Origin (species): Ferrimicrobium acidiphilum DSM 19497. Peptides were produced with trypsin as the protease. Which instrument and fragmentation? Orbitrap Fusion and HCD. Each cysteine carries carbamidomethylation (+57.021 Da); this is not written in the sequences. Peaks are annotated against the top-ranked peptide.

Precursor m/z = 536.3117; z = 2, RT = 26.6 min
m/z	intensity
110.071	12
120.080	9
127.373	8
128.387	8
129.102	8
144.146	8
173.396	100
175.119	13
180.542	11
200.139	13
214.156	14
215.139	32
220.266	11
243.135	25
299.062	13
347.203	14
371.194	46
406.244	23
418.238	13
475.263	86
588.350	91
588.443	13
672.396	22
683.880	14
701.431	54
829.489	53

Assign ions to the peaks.
y1 (175.119); y3 (347.203); y4 (418.238); y5 (475.263); y6 (588.350); y7 (701.431); y8 (829.489); b2 (243.135); b3 (371.194); y8-H2O²⁺ (406.244); a2 (215.139)

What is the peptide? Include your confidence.
LEQILGAATR
How sure: near certain, 99%

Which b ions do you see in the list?
b2 and b3.